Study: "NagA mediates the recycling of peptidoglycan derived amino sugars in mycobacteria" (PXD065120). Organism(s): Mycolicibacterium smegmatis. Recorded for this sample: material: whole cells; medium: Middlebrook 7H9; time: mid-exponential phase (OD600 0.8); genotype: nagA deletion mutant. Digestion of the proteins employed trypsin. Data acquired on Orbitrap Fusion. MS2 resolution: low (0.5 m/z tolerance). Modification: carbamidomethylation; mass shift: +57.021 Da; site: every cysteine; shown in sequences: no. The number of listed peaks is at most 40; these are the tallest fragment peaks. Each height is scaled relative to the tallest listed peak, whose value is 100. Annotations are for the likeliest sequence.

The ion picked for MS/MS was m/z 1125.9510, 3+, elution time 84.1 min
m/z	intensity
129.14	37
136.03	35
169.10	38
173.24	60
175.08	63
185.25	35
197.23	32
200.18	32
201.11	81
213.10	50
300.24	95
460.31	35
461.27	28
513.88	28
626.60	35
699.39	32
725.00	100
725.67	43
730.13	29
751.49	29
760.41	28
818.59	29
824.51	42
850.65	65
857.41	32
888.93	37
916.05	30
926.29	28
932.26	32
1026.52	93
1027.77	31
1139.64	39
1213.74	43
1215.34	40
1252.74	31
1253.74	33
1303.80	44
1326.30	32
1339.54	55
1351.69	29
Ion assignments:
mz,ion
136.03,imm Y
173.24,a2
175.08,y1
201.11,b2
300.24,b3
460.31,y4
513.88,y9^2
699.39,b7
725.00,y13^2
824.51,y7
850.65,y23^3
1026.52,y9
1139.64,y10
1252.74,y11
1303.80,y24^2
1339.54,y25^2
1351.69,y12
Assignment: TVVLTNAAGGLRPEYTVGQPVLISDHLNLTAR - fairly confident
Modified residues: none
Chemical formula: C149H247N43O46
Theoretical neutral mass: 3374.8310 Da
Precursor error: +0.0 ppm
Explained intensity: 54%
Cleavages seen: 13 of 31
From protein: Purine nucleoside phosphorylase (MSMEG_1701, A0QT39)
Stretches of unproven order: T1-V2, L4-A7, G10-Q19, S24-D25, H26-N28, L29-A31